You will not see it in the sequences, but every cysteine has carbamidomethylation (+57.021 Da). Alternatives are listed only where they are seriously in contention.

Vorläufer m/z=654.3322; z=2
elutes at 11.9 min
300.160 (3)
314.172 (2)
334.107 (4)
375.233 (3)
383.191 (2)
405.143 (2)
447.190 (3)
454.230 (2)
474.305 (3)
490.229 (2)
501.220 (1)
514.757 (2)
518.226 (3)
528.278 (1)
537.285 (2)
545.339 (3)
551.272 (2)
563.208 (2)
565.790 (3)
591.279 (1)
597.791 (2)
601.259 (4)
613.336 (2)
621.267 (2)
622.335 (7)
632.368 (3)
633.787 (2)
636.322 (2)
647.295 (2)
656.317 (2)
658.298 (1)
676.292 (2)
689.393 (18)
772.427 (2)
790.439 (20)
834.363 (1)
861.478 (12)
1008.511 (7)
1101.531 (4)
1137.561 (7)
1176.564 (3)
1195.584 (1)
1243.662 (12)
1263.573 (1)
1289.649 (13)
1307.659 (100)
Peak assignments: y(3) +SIR at 375.233 | y(4) +V at 474.305 | y(5) +A at 545.339 | y(6) +S at 632.368 | y(7) +G at 689.393 | y(8) +T at 790.439 | y(9) +A at 861.478 | y(10) +M[Oxidation] at 1008.511 | y(11) +E at 1137.561 | y(12)^2+ +G at 597.791 | b(4) at 447.190 | b(5) +A at 518.226 | b(7) +TG at 676.292 | b(9) +SA at 834.363 | y(8)-H2O at 772.427 | y(12)-H2O at 1176.564 | y(12)-CH4SO^2+ at 565.790 | b(4)-CH4SO at 383.191 | b(5)-CH4SO at 454.230 | b(6)-H2O at 601.259 | a(5) at 490.229 | precursor-CH4SO^2+ at 622.335 | precursor at 1307.659 | internal-GEM[Oxidation] at 334.107 | internal-GEM[Oxidation]A at 405.143
Possible sequences:
1. IGEM[Oxidation]ATGSAVSIR (99%)
Molecular formula: C53H94N16O20S; Theoretical neutral mass: 1306.6551 Da; Error: -4.0 ppm; Explained intensity: 78%; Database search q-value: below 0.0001; Protein match: Asparagine--tRNA ligase (asnS, B2UPZ1); Protein positions: 63-75

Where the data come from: Species of origin: Akkermansia muciniphila ATCC BAA-835. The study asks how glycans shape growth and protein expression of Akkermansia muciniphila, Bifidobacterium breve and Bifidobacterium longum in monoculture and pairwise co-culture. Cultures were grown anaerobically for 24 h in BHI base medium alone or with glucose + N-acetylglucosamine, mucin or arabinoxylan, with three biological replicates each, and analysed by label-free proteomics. Conditions of this sample: strain: ATCC BAA-835; treatment: monoculture; medium: BHI base medium; material: cell pellet; time: 24 h. The peptides result from digestion with trypsin. Spectrometer: timsTOF Pro.